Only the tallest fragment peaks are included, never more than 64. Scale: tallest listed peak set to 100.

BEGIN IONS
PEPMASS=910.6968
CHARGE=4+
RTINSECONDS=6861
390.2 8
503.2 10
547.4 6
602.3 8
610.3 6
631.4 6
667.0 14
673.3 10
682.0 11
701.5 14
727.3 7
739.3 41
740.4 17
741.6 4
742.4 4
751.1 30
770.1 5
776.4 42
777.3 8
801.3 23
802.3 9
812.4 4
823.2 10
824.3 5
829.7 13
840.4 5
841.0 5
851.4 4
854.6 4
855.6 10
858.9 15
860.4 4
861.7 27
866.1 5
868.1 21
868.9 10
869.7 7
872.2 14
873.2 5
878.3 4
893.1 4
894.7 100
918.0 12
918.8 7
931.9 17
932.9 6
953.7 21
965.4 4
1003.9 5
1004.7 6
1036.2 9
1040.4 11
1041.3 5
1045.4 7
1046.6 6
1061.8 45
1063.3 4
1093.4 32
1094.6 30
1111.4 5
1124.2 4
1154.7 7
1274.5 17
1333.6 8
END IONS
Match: [+229.1629]-PVLAEPQEPAASVDTAGPEPSC[+57.0215]S[+79.9663]PAAGAAVLSQR
Confidence in the match: very likely, 90%
Alternative assignments: [+229.1629]-PVLAEPQEPAASVDTAGPEPS[+79.9663]C[+57.0215]SPAAGAAVLSQR [long shot, 10%]
PTMs: a TMT 6/10/11-plex tag on the N-terminus, carbamidomethylation on C22 and phosphorylation on S23
Bonds covered: 16 of 33
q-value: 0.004
From protein: Zinc finger CCHC domain-containing protein 8 (Zcchc8, Q9CYA6)
Measured neutral mass: 3638.758 Da
Order not shown by the fragments: P1-A4, P6-E8, P9-V13, P18-E19, P20-S23, P24-A25, G27-A28, S32-R34
Assignments for the first candidate: y3 (390.2) | y4 (503.2) | y5 (602.3) | y6 (673.3) | y8 (801.3) | y9 (872.2) | y11 (1040.4) | y15 2+ (776.4) | y18 2+ (918.0) | y19 2+ (953.7) | y20 2+ (1003.9) | y21 2+ (1061.8) | y26 2+ (1274.5) | b4 (610.3) | b5 (739.3) | b17 2+ (931.9) | y17-H3PO4 2+ (840.4) | b20 2+ or b8 (1093.4) | b5 iso1 (740.4) | y8 iso1 (802.3) | y9 iso1 (873.2) | y11 iso1 (1041.3)

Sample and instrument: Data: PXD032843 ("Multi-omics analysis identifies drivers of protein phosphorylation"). The sample under study is from Mus musculus. Sample details: strain: Collaborative Cross strains (mixed in multiplex); material: liver; treatment: fasted 6 hours; extract: Fe-NTA phosphopeptide enrichment; multiplexed samples: male and female mice of 58 Collaborative Cross strains plus pooled reference. The digest was prepared with trypsin. Which fragmentation method? CID. Low-resolution MS/MS; allow 0.5 m/z on fragment masses.